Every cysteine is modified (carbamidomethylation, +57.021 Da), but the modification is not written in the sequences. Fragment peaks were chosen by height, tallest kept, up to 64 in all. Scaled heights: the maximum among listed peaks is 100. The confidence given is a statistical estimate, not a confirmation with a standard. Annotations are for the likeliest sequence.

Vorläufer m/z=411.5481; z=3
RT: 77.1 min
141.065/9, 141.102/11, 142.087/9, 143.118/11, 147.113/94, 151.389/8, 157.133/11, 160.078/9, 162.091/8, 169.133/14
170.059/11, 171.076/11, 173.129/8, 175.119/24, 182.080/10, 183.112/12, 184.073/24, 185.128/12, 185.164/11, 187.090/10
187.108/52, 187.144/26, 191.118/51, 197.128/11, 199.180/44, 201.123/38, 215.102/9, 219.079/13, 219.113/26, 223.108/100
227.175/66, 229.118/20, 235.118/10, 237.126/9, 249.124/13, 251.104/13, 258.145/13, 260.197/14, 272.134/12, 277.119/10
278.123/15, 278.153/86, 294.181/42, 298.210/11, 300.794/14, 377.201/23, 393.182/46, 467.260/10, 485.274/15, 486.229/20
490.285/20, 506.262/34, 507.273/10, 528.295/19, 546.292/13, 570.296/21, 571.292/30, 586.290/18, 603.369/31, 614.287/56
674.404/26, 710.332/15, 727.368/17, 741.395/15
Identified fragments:
  147.113 y1
  187.108 a2
  215.102 b2
  278.153 y2
  393.182 y3
  486.229 b4
  506.262 y4
  586.290 a5
  614.287 b5
  727.368 b6
Peptide: DVRDQLIDMK [0.99]
Mods: none | Molecular formula: C51H89N15O18S | Monoisotopic mass: 1231.6231 Da | Error: -0.5 ppm | Matched intensity: 29% | Backbone bonds with an ion: 7 of 9 | From protein: Fibrinogen alpha chain (Fga, P06399) | Taxon: Rattus norvegicus | Order taken from the database: D1-V2, R3-D4

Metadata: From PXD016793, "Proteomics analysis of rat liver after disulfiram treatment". Taxonomy: Rattus norvegicus. Experimental condition: strain: Sprague-Dawley; material: liver; treatment: disulfiram; dose: 100 mg/kg body weight; medium: standard diet; time: 12 weeks. Protease: trypsin. Note that the data were acquired on Q Exactive with HCD fragmentation.